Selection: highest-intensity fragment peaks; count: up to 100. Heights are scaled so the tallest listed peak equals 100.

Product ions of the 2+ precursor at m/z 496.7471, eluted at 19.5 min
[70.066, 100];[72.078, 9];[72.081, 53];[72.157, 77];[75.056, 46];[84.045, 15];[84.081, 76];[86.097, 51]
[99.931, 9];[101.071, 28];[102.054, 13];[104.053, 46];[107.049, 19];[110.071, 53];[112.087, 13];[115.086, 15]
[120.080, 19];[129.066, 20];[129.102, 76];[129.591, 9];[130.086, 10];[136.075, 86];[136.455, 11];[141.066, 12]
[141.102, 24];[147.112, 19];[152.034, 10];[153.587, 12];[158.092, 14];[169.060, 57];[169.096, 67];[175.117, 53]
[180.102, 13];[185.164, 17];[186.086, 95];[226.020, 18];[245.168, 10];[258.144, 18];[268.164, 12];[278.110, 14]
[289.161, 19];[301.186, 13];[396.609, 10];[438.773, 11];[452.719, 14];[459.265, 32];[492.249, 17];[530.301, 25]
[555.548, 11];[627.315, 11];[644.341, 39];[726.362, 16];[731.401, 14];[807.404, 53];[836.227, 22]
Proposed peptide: GQYNAGLGGR
ID confidence: very high
Chemical formula: C41H65N15O14 | Calculated mass: 991.4835 Da | Protein match: Uncharacterized protein (NITMOv2_2998, A0A0K2GEN2) | Organism: Nitrospira moscoviensis | Stretches of unproven order: G1-Q2, G6-L7
Interpreted peaks:
y1+ 175.117
y3+ 289.161
y5+ 459.265
y6+ 530.301
y7+ 644.341
y8+ 807.404
b2+ 186.086
y7-NH3+ 627.315
b2-NH3+ 169.060
a2+ 158.092
Imm-Q-NH3 84.045
Imm-L/I 86.097
Imm-Q 101.071
Imm-R-NH3 112.087
Imm-Y 136.075

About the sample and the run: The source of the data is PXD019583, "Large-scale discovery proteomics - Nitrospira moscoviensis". This sample is of Nitrospira moscoviensis origin. The sample: run type: fraction series; strain: M-1; genome: NZ_CP011801.1; material: cells; medium: NOB mineral salts medium with nitrite; setting: membrane bioreactor, steady state; extract: soluble protein fraction, high pH reversed-phase fractionated; fraction: high pH fraction 3. The proteins had been digested by trypsin. Instrument = Q Exactive.